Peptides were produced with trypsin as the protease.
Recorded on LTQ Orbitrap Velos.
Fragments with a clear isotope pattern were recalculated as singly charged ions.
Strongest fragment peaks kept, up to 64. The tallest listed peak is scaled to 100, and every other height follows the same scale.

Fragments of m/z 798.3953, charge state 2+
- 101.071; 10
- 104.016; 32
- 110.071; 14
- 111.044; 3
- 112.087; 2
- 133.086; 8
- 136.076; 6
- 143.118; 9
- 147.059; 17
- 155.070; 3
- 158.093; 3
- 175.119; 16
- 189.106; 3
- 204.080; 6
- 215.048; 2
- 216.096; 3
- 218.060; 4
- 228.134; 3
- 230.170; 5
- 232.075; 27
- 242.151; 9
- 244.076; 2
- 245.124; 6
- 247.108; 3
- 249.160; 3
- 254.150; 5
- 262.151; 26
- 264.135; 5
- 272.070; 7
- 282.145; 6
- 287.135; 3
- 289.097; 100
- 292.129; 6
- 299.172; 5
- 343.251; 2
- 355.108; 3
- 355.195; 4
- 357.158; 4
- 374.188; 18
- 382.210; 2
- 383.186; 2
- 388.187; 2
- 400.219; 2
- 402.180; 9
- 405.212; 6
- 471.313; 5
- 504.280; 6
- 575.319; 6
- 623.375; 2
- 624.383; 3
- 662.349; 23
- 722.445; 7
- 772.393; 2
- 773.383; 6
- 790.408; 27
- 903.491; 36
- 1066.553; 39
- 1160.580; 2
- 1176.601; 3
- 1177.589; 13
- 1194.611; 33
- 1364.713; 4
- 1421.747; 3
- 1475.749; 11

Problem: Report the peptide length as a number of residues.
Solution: 14 residues long.

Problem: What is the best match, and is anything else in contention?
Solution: C[Propionamide]GGIQYLQSAIESR (very strong)

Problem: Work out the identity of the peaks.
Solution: [(175.119, "y1"), (262.151, "y2"), (504.280, "y4"), (575.319, "y5"), (662.349, "y6"), (790.408, "y7"), (903.491, "y8"), (1066.553, "y9"), (1194.611, "y10"), (1364.713, "y12"), (1421.747, "y13"), (232.075, "b2"), (289.097, "b3"), (402.180, "b4"), (158.093, "y1-NH3"), (245.124, "y2-NH3"), (772.393, "y7-H2O"), (773.383, "y7-NH3"), (1176.601, "y10-H2O"), (1177.589, "y10-NH3"), (147.059, "a1"), (204.080, "a2"), (374.188, "a4"), (216.096, "internal QS"), (228.134, "internal GGI"), (242.151, "internal IQ"), (264.135, "internal QY-CO"), (287.135, "internal QSA"), (292.129, "internal QY"), (299.172, "internal GIQ"), (400.219, "internal LQSA"), (405.212, "internal IQY"), (101.071, "Q immonium"), (112.087, "R-NH3 immonium"), (136.076, "Y immonium")]